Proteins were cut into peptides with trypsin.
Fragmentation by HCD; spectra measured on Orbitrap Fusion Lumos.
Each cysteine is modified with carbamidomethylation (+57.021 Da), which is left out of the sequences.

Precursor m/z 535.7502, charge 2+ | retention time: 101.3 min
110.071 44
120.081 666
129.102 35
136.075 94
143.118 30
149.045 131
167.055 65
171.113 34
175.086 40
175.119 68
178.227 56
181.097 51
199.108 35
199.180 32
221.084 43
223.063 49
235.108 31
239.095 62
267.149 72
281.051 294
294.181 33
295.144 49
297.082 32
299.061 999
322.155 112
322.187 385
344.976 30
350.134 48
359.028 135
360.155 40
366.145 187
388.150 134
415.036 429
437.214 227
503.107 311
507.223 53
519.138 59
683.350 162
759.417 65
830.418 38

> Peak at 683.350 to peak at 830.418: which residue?
The two peaks differ by 147.068; this matches phenylalanine (F), residue mass 147.068.

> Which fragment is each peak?
y_1 +R at 175.119 | y_2 +F at 322.187 | y_3 +D at 437.214 | y_5 +FV at 683.350 | y_6 +F at 830.418 | b_3 +[-17.0265]-QEF at 388.150 | a_3 at 360.155 | imm(F) at 120.081

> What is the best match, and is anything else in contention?
[-17.0265]-QEFFVDFR
ID confidence: very high

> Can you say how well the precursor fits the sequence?
Taking 535.7507 as the calculated m/z, the error equals -1.0 ppm.

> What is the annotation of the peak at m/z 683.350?
m/z 683.350, ion y_5, the last 5 residues (FVDFR), charge 1+.

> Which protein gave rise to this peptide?
Inhibin beta C chain (INHBC, P55103), residues 250 to 257.